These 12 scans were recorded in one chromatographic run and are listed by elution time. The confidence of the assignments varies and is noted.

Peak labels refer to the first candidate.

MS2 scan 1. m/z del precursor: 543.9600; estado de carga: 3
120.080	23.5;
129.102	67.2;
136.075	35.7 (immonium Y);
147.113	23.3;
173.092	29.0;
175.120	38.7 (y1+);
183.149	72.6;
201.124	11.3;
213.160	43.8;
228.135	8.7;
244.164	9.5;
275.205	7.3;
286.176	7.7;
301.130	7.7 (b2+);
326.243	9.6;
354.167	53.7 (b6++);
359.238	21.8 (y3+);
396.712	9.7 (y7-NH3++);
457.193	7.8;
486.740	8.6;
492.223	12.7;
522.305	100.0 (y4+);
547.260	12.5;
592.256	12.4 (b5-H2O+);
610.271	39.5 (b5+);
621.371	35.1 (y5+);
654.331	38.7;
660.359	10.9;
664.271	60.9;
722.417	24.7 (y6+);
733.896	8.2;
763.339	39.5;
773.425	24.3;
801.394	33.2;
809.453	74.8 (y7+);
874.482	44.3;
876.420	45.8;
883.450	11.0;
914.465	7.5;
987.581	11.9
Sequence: YHHTAPISTVYALR via the M+1 peak
Confidence: 99%
Could also be: nothing close
Matched intensity: 40%
Backbone bonds with an ion: 9 of 13
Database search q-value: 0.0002
Order not shown by the fragments: Y1-H2, H3-A5, A12-L13

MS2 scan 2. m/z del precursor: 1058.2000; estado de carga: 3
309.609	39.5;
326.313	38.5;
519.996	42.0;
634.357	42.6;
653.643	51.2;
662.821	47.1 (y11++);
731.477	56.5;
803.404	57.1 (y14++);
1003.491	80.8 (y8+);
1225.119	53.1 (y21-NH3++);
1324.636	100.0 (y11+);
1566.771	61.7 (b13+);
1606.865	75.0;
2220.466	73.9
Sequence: YLEANDRIESVLYPALPSHPQHEVHEK via the M+1 peak
Confidence: 60%
Could also be: nothing close

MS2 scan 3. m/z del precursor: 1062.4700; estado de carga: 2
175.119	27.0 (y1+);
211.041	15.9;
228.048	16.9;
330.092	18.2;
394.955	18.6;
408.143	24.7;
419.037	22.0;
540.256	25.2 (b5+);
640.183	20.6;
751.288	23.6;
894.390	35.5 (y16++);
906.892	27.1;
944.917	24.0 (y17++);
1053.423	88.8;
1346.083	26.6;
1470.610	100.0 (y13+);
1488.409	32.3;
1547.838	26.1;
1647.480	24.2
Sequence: AYTGFIGDEDKDGVDMAYR via the M+1 peak
Confidence: 90%
Could also be: nothing close
Matched intensity: 35%
Backbone bonds with an ion: 5 of 18
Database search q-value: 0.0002
Order not shown by the fragments: A1-Y2, G4-F5, G7-Y18

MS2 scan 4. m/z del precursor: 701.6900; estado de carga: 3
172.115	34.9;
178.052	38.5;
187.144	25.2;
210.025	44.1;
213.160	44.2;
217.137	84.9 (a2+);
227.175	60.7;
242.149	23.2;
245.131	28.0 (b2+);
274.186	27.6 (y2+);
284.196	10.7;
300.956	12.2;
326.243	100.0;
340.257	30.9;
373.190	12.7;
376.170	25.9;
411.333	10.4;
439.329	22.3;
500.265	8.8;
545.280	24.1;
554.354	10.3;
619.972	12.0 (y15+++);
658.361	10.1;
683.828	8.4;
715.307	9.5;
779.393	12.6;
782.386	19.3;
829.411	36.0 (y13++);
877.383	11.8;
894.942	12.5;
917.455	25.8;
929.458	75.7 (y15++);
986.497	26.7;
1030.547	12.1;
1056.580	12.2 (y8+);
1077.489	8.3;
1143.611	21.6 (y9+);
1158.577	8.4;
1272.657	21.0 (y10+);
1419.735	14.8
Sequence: MLAETHFESPKELWEVR via the M+1 peak
Confidence: 90%
Could also be: nothing close
Matched intensity: 31%
Backbone bonds with an ion: 6 of 16
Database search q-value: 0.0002
Order not shown by the fragments: M1-L2, A3-E4, T5-F7, P10-E15, V16-R17

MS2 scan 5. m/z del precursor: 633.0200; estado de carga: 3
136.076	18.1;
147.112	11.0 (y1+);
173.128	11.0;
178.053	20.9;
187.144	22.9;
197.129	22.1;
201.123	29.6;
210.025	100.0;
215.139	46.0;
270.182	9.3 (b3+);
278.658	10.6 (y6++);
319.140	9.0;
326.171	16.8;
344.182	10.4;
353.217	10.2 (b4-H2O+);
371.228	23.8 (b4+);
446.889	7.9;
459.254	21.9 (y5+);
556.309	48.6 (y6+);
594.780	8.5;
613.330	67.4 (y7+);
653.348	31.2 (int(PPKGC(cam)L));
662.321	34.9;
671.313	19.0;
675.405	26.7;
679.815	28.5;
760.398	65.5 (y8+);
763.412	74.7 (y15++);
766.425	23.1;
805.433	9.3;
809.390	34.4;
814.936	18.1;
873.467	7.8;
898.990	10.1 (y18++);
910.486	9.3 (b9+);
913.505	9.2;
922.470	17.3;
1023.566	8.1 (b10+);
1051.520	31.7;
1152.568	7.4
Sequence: VGITPPKGC(cam)LLFGPPGTGK via the M+1 peak
Confidence: 99%
Could also be: nothing close
Matched intensity: 40%
Backbone bonds with an ion: 10 of 18
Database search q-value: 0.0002
Order not shown by the fragments: G2-I3, P5-C9, P15-G18

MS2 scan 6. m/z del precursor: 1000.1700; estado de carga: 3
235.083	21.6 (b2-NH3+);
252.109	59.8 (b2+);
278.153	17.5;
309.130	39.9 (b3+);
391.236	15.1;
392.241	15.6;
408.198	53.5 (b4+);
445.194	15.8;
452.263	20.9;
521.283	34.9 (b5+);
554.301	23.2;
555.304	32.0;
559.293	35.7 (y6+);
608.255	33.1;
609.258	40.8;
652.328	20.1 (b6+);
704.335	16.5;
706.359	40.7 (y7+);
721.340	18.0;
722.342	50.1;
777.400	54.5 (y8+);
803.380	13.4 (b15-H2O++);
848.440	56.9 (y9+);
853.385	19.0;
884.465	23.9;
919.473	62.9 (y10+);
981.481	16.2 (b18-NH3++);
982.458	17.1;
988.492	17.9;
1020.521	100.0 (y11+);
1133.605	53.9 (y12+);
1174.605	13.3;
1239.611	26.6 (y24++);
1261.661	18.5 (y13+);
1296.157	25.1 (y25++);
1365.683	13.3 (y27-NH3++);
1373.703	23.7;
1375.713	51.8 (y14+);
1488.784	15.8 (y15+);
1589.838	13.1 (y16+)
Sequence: NHGVIMADAN(deam)KEQTLNQLTAAAFGAAGQR
Confidence: 40%
Could also be: NHGVIMADANKEQTLNQLTAAAFGAAGQR via the M+1 peak 35%; NHGVIMADANKEQ(deam)TLNQLTAAAFGAAGQR 20%

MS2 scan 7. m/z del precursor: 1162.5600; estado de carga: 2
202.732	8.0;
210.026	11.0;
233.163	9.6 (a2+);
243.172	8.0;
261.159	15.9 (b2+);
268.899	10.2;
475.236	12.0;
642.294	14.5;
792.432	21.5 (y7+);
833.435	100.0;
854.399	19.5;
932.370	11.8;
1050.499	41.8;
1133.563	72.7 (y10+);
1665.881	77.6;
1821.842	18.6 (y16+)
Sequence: LFLQDFMTGHPEDAFAAERK via the M+1 peak
Confidence: 55%
Could also be: nothing close

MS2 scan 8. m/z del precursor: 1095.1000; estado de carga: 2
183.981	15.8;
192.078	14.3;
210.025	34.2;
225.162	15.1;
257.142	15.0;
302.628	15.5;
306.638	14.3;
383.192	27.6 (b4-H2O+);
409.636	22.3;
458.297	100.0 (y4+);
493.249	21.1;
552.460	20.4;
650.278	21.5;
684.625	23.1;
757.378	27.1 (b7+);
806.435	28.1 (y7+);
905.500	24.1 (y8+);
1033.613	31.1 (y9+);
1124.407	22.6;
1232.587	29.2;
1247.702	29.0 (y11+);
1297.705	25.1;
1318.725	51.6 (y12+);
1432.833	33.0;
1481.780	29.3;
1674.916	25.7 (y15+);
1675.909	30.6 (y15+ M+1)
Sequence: LDATLNELADVKVNSFPTLK via the M+1 peak
Confidence: 90%
Could also be: nothing close
Matched intensity: 50%
Backbone bonds with an ion: 8 of 19
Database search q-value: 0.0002
Order not shown by the fragments: L1-L5, N6-E7, D10-V11, N14-F16, P17-K20

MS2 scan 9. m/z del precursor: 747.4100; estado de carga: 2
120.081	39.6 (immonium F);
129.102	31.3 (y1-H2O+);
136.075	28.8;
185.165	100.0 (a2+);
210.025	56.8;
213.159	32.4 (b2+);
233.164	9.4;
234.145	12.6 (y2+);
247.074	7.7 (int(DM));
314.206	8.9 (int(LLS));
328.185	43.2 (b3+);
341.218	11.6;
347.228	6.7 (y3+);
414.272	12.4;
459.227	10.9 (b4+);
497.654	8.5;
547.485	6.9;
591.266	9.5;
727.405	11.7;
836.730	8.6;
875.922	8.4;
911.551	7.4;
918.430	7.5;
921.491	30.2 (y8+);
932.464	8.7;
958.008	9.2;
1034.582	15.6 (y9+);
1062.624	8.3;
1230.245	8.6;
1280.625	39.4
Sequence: IVDMIENAFLLSK via the M+1 peak
Confidence: 99%
Could also be: nothing close
Matched intensity: 56%
Backbone bonds with an ion: 6 of 12
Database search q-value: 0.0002
Order not shown by the fragments: I1-V2, E6-L10, S12-K13

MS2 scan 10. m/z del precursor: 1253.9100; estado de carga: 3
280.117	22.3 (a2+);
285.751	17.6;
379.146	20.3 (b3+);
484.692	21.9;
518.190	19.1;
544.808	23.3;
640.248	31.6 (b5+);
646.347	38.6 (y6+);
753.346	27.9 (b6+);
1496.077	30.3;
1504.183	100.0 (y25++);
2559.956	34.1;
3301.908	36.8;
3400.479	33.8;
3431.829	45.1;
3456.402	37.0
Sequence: C(cam)FANFIPIEMTQSDYSIYQ(deam)YHVEFEPTVDSK
Confidence: 20%
Could also be: C(cam)FANFIPIEMTQ(deam)SDYSIYQYHVEFEPTVDSK 20%; C(cam)FANFIPIEMTQSDYSIYQYHVEFEPTVDSK via the M+1 peak 15%
A deamidated peptide is hard to tell from a heavier isotope of the unmodified one.

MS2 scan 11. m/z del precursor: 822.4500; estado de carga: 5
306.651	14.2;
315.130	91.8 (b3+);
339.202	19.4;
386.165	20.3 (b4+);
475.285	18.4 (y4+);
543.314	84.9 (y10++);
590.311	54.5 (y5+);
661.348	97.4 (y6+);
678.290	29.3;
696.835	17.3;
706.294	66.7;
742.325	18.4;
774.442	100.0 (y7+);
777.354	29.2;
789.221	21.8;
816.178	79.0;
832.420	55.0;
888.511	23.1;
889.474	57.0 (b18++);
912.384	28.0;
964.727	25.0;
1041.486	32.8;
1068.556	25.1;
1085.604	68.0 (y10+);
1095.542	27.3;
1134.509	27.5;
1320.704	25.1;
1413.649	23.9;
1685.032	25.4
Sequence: DQAAYALSILGHVAAKPAFKPWELEDVTPTILADLSQK via the M+1 peak
Confidence: 60%
Could also be: nothing close

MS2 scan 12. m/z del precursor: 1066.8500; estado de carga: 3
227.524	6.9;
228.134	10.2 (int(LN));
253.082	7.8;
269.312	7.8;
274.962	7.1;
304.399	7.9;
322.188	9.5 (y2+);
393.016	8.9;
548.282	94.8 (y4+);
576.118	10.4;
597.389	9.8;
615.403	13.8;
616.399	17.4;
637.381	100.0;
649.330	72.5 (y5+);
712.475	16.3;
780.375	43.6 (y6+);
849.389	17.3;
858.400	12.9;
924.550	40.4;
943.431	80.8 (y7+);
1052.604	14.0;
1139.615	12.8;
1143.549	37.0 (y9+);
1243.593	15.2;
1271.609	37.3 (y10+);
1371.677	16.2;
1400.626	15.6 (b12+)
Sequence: YVGLVNQAMTC(cam)YLNSLVQSLYMTPEFR via the M+1 peak
Confidence: 35%
Could also be: YVGLVNQAMTC(cam)YLN(deam)SLVQSLYMTPEFR 30%; YVGLVN(deam)QAMTC(cam)YLNSLVQSLYMTPEFR 20%; YVGLVNQ(deam)AMTC(cam)YLNSLVQSLYMTPEFR 5%
A deamidated peptide is hard to tell from a heavier isotope of the unmodified one.

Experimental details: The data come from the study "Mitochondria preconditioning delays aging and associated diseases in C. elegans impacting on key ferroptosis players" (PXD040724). The sample comes from Caenorhabditis elegans. Sample details: material: whole worms; extract: tryptic digest of worm lysate. Digestion protease: trypsin. Mass spectrometer used: Q Exactive.